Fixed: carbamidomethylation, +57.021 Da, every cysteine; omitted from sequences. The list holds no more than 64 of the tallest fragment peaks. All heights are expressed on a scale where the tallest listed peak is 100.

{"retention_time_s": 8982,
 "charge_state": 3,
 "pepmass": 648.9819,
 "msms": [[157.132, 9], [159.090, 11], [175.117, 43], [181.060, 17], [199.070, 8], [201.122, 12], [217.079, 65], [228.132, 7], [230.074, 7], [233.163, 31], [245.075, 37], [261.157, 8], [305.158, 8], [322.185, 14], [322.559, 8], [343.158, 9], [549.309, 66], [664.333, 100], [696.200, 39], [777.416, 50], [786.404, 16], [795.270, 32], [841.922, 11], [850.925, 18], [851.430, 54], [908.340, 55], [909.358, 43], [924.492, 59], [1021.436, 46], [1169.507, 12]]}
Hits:
1. DEEGQDVLLFIDNIFR with a sodium ion in place of a proton (+21.982 Da); the site is not settled	fairly confident, 90%
Neutral mass: 1943.924 Da
Identified fragments:
y(1) 175.12
a(2) 217.08
internal-NI 228.13
internal-DN 230.07
internal-LF-CO 233.16
b(2) 245.08
internal-LF 261.16
y(2)-NH3 305.16
y(2) 322.19
internal-IDN 343.16
y(4) 549.31
y(5) 664.33
b(6) 696.20
y(6) 777.42
y(13) 2+ 786.40
b(7) 795.27
y(14)-H2O 2+ 841.92
y(14) 2+ 850.93
b(8) 908.34
y(7) 924.49
b(9) 1021.44

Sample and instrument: Digest: trypsin. Instrument for these spectra: Q Exactive.